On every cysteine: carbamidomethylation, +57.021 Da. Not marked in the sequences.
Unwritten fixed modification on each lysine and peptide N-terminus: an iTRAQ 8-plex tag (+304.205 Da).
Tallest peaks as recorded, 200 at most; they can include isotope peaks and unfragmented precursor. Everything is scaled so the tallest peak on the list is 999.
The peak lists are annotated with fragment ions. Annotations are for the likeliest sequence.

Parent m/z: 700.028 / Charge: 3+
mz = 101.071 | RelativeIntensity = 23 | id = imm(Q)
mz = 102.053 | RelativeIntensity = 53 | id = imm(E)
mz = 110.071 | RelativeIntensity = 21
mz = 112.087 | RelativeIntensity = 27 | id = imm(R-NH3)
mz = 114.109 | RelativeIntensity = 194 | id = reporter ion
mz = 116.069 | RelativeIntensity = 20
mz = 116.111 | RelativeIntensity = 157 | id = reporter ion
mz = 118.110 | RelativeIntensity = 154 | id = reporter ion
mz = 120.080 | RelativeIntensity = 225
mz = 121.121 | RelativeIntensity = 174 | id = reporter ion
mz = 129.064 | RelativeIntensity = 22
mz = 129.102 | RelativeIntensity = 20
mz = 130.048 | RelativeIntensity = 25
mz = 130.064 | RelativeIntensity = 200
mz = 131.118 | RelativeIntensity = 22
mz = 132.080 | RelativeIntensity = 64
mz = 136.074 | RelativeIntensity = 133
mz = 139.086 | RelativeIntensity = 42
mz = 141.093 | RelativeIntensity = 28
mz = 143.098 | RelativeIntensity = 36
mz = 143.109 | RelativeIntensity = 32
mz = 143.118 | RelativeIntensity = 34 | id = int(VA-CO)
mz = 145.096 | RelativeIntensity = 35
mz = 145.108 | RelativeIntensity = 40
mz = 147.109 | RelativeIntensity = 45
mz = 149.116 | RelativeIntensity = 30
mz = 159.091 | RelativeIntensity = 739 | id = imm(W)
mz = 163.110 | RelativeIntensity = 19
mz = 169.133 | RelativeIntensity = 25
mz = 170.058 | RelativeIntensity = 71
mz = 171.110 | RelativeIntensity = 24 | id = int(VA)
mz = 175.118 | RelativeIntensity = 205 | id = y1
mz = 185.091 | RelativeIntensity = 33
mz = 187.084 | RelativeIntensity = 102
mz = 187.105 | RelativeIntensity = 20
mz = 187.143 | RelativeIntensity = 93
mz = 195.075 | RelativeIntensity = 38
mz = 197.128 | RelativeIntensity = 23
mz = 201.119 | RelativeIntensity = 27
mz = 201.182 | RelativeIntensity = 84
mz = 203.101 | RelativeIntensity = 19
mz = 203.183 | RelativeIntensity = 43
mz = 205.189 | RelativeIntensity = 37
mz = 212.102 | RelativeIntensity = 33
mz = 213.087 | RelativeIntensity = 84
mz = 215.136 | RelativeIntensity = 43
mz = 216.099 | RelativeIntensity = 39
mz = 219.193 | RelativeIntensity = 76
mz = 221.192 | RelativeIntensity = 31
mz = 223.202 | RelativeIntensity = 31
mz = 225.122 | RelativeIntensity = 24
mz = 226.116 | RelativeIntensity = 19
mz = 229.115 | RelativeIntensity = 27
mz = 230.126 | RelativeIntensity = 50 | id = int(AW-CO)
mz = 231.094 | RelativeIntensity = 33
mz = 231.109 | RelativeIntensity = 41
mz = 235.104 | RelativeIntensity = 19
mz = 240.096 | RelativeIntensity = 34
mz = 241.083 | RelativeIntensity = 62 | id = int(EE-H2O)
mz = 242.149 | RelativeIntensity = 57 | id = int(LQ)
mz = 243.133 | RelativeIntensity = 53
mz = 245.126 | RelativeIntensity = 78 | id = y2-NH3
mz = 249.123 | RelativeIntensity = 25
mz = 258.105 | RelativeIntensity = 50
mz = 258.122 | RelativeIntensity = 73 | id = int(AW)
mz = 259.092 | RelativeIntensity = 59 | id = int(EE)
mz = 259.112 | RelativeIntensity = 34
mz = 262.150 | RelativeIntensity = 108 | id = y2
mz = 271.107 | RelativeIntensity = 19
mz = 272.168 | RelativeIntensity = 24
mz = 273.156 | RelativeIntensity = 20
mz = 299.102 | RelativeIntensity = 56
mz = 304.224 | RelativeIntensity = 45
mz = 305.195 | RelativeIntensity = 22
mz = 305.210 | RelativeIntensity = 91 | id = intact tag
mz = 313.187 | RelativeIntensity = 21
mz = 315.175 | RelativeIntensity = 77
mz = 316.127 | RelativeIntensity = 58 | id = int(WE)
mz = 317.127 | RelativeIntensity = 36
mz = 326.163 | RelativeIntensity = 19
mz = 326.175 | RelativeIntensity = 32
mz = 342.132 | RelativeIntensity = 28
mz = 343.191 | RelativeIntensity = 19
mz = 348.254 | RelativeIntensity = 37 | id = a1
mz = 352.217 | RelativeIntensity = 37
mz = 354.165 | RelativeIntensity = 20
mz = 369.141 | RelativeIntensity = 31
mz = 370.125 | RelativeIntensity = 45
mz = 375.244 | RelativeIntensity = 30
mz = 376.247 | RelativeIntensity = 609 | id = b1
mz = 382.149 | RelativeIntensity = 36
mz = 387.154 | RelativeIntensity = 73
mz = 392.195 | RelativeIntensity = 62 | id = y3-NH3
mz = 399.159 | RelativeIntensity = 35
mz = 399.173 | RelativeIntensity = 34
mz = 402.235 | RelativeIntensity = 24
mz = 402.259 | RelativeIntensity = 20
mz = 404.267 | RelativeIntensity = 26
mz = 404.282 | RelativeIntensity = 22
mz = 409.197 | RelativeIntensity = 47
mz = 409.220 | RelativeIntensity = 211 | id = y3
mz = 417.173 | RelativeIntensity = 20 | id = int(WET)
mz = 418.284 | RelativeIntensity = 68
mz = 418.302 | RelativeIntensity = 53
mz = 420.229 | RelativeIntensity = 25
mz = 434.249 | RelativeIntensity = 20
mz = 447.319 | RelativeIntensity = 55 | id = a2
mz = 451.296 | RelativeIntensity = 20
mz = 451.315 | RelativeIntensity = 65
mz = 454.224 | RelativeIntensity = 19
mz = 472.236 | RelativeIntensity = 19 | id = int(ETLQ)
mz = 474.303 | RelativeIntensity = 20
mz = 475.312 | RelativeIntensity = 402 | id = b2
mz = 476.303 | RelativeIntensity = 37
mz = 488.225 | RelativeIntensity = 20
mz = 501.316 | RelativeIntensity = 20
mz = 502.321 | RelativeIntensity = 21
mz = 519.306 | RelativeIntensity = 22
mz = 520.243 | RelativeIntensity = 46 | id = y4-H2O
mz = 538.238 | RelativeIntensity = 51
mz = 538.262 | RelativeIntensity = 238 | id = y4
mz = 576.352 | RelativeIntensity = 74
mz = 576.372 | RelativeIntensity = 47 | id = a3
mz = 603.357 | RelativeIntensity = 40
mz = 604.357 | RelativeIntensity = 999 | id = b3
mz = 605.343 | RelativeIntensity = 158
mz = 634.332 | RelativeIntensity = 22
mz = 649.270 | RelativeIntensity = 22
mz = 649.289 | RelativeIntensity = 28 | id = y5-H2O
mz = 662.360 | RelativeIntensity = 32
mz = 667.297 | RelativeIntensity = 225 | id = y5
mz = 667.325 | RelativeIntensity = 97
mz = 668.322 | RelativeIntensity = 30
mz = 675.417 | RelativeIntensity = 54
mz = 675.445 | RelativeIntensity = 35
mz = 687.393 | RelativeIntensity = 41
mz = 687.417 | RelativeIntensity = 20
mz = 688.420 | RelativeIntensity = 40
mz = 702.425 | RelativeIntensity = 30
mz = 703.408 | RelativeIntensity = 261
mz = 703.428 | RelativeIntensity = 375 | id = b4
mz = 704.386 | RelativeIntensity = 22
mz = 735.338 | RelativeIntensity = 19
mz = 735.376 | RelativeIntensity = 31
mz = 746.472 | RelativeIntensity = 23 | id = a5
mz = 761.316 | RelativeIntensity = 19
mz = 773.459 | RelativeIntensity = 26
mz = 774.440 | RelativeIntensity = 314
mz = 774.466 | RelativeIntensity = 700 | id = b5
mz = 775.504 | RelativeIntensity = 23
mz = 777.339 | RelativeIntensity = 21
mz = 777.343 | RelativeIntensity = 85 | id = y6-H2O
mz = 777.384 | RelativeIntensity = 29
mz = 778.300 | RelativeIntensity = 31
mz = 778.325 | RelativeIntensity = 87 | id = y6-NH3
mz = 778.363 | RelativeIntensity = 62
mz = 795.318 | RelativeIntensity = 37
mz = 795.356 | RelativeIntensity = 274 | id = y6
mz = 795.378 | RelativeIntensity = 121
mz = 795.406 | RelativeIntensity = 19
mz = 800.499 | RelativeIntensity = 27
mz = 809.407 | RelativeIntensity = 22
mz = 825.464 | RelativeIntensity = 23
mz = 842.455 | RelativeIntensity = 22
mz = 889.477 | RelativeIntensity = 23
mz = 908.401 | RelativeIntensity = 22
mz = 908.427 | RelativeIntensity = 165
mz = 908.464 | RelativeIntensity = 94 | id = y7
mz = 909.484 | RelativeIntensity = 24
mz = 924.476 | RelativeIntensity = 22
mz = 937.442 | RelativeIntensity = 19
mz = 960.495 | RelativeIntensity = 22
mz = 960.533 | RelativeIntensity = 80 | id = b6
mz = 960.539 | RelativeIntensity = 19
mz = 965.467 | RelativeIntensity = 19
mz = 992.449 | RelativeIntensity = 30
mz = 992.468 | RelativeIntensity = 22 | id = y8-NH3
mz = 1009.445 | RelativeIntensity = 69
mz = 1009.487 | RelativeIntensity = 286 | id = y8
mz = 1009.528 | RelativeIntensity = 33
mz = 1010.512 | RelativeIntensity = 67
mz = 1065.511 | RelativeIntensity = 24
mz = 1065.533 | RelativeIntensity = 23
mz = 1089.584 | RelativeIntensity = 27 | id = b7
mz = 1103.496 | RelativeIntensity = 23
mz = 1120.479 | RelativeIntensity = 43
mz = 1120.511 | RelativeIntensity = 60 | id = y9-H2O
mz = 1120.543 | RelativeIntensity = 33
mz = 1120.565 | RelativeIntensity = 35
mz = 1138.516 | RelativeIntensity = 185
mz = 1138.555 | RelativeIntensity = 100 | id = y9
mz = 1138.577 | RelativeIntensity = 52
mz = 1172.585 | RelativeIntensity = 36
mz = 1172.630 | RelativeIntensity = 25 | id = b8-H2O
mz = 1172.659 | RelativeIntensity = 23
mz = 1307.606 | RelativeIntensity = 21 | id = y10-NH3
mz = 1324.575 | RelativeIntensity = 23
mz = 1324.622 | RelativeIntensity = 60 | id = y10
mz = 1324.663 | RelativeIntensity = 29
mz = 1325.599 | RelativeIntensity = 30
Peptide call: AVEVAWETLQEEFSR
Confidence: secure
Competing matches: none
Bond coverage: 14 of 14
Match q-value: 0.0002
Protein match: Dynamin-like GTPase OPA1, mitochondrial (OPA1, A0ABI7ZJL2)
Protein positions: 724-738
Order not fixed by the main ion series: none

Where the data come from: This sample is of Felis catus origin. Experimental condition: time: 7 days post-infection. Protease used: trypsin. The data come from TripleTOF 5600.